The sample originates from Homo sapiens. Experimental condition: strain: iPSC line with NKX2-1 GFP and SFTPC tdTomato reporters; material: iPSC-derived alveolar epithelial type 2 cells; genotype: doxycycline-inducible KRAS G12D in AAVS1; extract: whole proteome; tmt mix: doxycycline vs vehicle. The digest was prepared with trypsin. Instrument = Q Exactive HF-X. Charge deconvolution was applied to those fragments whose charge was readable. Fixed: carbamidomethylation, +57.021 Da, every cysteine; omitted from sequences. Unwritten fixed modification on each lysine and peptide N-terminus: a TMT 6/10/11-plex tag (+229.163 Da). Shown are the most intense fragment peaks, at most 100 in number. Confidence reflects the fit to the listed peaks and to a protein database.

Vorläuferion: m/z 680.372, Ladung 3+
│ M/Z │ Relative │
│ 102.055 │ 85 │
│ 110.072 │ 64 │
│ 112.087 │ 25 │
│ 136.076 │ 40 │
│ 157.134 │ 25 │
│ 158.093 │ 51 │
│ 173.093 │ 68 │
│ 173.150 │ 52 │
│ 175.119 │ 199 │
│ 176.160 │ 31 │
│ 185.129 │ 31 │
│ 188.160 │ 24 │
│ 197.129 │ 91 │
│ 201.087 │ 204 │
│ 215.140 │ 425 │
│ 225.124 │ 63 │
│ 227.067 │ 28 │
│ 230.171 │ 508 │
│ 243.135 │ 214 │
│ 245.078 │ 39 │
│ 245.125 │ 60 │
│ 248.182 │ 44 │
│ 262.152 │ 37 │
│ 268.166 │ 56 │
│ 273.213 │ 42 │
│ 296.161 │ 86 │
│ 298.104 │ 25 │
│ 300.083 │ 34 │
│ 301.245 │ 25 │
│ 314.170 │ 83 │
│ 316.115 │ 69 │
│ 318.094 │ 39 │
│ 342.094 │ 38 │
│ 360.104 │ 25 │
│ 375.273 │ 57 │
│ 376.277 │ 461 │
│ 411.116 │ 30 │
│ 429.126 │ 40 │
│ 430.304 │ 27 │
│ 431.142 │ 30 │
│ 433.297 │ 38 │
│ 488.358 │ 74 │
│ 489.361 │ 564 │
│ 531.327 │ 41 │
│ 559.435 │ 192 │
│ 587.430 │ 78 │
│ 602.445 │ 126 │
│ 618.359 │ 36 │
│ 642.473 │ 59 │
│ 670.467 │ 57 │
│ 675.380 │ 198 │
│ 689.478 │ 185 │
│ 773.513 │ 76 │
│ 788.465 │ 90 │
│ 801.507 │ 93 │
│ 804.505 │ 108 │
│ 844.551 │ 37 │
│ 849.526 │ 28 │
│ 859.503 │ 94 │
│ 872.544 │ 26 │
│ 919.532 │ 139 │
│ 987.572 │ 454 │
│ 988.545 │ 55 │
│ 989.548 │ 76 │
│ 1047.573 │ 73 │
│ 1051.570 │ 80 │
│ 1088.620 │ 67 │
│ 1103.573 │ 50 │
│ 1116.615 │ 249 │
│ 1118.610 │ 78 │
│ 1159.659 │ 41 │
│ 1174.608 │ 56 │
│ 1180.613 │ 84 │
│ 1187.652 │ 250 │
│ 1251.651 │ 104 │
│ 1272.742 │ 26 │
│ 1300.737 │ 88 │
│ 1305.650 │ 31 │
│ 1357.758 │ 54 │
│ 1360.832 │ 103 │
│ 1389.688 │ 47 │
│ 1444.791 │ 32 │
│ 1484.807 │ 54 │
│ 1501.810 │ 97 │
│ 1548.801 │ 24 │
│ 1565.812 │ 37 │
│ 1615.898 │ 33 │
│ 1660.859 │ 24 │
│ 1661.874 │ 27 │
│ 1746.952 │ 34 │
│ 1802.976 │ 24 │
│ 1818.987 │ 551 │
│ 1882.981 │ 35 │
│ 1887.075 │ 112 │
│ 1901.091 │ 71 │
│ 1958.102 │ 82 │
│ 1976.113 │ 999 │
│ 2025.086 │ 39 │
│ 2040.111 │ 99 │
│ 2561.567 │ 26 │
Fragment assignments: 175.119 (y1+ +R), 262.152 (y2+ +S), 531.327 (y5+ +GLV), 618.359 (y6+ +S), 675.380 (y7+ +G), 788.465 (y8+ +L), 859.503 (y9+ +A), 988.545 (y10+ +E), 1103.573 (y11+ +D), 1174.608 (y12+ +A), 1305.650 (y13+ +M), 587.430 (b1+ +K), 1051.570 (b5+), 1180.613 (b6+ +E), 1251.651 (b7+ +A), 1565.812 (b11+), 158.093 (y1-NH3+), 245.125 (y2-NH3+), 670.467 (b2-CH4SO+), 801.507 (b3-CH4SO+), 872.544 (b4-CH4SO+), 987.572 (b5-CH4SO+), 1116.615 (b6-CH4SO+), 1187.652 (b7-CH4SO+), 1300.737 (b8-CH4SO+), 1357.758 (b9-CH4SO+), 1444.791 (b10-CH4SO+), 1501.810 (b11-CH4SO+), 1661.874 (b12-NH3+), 559.435 (a1+), 102.055 (imm(E)), 112.087 (imm(R-NH3)), 230.171 (tag ion)
Sequence: KM(ox)MADEALGSGLVSR - 0.85 or KMM(ox)ADEALGSGLVSR - 0.10
The doubt is over which residue is modified.
Monoisotopic mass: 2038.0957 Da
Bonds covered: 13 of 14
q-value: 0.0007
Protein: Delta(3,5)-Delta(2,4)-dienoyl-CoA isomerase, mitochondrial (ECH1, Q13011)
Protein positions: 231-245
Taxon: Homo sapiens
Measured neutral mass: 2038.094 Da
Stretches of unproven order: L12-V13